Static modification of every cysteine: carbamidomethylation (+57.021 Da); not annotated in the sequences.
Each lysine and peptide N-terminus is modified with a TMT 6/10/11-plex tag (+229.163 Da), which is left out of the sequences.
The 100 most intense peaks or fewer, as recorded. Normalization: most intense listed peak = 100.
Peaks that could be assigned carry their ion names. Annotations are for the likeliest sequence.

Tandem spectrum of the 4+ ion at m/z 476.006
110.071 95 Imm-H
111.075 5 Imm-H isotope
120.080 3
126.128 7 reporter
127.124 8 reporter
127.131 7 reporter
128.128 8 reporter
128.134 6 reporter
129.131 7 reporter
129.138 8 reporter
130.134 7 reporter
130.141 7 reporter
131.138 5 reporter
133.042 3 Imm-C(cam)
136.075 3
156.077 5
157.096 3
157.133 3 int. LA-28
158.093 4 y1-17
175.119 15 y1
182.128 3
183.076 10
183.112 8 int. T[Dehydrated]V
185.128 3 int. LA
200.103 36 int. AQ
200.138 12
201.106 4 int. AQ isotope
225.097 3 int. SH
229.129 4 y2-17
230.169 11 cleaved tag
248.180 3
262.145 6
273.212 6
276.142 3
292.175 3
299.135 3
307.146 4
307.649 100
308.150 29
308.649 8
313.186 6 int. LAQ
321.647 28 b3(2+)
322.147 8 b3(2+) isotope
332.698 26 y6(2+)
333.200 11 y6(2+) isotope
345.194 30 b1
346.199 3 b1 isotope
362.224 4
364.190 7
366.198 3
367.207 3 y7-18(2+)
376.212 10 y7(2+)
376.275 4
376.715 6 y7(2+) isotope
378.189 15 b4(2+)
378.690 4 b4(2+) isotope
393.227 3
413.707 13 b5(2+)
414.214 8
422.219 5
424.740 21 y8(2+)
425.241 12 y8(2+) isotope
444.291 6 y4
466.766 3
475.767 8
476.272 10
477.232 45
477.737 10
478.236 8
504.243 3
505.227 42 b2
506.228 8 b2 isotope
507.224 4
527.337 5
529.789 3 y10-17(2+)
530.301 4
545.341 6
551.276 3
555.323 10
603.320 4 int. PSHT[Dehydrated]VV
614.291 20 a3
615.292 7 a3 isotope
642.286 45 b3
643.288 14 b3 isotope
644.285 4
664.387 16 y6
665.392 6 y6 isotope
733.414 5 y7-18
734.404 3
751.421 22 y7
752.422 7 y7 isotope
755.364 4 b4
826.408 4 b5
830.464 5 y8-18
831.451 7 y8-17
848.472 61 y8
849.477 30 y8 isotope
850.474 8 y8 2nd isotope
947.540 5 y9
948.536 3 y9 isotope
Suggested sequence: DCHLAQVPSHT[Dehydrated]VVAR (more likely than not, 80%)

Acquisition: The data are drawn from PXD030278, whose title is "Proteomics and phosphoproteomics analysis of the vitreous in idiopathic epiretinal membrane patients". Organism(s): Homo sapiens. Vitreous lysed with protease and phosphatase inhibitors, acetone-precipitated, trypsin-digested, TMT-labelled, high-pH RP fractionated into 9 fractions, IMAC phosphopeptide enrichment; nanoLC-MS/MS on Orbitrap Exploris 480 with FAIMS, DDA HCD. Recorded for this sample: material: vitreous humor. Protease used: trypsin. MS/MS on Orbitrap Exploris 480, fragmentation by HCD.